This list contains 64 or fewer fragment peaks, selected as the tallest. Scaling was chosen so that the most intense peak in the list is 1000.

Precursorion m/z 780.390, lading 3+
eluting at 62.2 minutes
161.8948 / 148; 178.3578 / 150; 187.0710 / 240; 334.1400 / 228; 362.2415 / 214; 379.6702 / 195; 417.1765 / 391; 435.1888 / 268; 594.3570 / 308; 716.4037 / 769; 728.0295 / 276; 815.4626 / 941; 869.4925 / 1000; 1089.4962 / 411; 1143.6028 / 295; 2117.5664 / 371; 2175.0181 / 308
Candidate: DAFTIAHEFGHMIHQELSKK (90%)
PTMs: none
Chemical formula: C105H159N29O30S
Matched intensity: 47%
Observed mass: 2338.148 Da
Peak annotations:
187.0710  b2
334.1400  b3
362.2415  y3
417.1765  b4-18
435.1888  b4
869.4925  y7
1089.4962  b10
2175.0181  b19-18

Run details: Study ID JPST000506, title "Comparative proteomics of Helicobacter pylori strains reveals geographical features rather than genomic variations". Bacterial cell lysates digested with trypsin, with phosphopeptide analysis; LC-MS/MS on Q Exactive and TripleTOF 5600 instruments. Conditions of this sample: organism: Helicobacter pylori. Peptides were generated by digestion with trypsin.